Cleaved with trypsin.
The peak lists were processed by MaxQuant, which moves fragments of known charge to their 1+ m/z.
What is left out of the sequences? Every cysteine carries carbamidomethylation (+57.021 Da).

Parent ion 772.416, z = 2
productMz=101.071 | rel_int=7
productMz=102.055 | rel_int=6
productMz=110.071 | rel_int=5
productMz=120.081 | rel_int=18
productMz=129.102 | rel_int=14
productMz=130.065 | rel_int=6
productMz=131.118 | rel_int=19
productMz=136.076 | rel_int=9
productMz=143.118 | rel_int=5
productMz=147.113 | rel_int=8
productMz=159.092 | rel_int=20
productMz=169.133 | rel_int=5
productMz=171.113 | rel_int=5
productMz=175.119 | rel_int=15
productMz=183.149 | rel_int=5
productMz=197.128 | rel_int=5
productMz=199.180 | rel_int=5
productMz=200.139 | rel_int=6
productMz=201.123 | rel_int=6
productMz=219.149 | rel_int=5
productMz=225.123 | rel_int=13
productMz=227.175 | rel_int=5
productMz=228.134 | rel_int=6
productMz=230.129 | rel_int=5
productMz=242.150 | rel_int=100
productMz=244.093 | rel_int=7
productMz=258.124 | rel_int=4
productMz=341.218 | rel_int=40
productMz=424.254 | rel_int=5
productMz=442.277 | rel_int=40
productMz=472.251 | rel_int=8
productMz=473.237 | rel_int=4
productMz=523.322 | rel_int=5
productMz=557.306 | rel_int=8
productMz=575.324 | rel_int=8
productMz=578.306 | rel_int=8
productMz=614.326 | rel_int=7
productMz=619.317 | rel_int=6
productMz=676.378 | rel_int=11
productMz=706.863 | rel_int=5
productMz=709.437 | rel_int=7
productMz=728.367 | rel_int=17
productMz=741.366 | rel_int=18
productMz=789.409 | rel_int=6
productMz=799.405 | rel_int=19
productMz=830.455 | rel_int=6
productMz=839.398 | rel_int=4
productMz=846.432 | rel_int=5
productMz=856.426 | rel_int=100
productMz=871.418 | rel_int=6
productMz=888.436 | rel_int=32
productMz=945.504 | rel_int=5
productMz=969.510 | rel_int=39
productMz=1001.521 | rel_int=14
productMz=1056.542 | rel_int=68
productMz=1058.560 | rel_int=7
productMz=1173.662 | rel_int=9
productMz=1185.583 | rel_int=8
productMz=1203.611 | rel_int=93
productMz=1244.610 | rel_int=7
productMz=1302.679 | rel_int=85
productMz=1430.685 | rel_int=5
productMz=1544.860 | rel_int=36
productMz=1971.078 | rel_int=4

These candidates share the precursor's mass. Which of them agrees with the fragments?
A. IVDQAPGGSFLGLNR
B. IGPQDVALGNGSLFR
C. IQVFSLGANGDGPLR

Answer: C

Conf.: 99%
Fragment matches:
| m/z | ion |
|---|---|
| 101.071 | imm(Q) |
| 120.081 | imm(F) |
| 143.118 | internal LG-CO |
| 171.113 | internal LG |
| 175.119 | y1 |
| 200.139 | internal QV-CO |
| 201.123 | internal SL |
| 225.123 | b2-NH3 |
| 228.134 | internal QV |
| 242.150 | b2 |
| 341.218 | b3 |
| 442.277 | y4 |
| 557.306 | y5 |
| 575.324 | b5 |
| 614.326 | y6 |
| 706.863 | y14-H2O++ |
| 728.367 | y7 |
| 799.405 | y8 |
| 839.398 | y9-NH3 |
| 856.426 | y9 |
| 969.510 | y10 |
| 1056.542 | y11 |
| 1203.611 | y12 |
| 1302.679 | y13 |